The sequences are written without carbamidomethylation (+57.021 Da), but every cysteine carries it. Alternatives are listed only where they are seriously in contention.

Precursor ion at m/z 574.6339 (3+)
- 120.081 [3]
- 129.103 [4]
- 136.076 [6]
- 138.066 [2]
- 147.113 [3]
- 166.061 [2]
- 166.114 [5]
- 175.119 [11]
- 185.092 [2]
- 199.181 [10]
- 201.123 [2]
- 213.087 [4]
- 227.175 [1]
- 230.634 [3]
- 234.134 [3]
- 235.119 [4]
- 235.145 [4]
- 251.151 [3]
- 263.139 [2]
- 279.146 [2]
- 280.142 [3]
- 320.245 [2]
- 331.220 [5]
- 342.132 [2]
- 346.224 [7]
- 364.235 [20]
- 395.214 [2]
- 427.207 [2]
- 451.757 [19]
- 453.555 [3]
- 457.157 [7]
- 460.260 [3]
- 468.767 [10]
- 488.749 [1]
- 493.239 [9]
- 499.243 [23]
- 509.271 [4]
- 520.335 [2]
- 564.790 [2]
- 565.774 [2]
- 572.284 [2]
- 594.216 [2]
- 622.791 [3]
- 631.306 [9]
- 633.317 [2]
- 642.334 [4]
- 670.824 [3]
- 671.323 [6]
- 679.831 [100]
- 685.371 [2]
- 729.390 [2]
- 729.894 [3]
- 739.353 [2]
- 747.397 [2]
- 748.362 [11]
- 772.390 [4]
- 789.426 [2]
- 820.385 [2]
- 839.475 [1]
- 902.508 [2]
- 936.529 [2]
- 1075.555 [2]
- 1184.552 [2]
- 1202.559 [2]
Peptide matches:
#1 LIHPDEDISLEERR (confidence 0.99)
Modifications: none
Formula: C73H120N22O26
Matched intensity: 76%
Backbone bonds with an ion: 9 of 13
Protein match: BUB3-interacting and GLEBS motif-containing protein ZNF207 (ZNF207, O43670)
Position in protein: 363-376
Precursor neutral mass: 1720.880 Da
Order taken from the database: D5-E6, S9-E11
Marked peaks: 166.114: y2^2; 175.119: y1; 185.092: int PD-CO; 199.181: a2; 201.123: int IS; 213.087: int PD; 227.175: b2; 230.634: y3^2; 235.119: int HP; 251.151: int IH; 331.220: y2; 342.132: int PDE; 346.224: b3-H2O; 364.235: b3; 395.214: y6^2; 451.757: y7^2; 453.555: y11^3; 457.157: int PDED; 460.260: y3; 499.243: y12^3; 509.271: y8^2; 564.790: y9-H2O^2; 572.284: y4-NH3; 622.791: y10-NH3^2; 631.306: y10^2; 670.824: y11-H2O^2; 671.323: y11-NH3^2; 679.831: y11^2; 739.353: y12-H2O^2; 748.362: y12^2; 772.390: y6-NH3; 789.426: y6; 820.385: b7; 902.508: y7

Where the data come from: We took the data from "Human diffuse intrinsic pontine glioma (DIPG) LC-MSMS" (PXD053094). Taxonomy: Homo sapiens. enzyme=trypsin. Spectra were acquired by HCD fragmentation; the instrument was Q Exactive HF.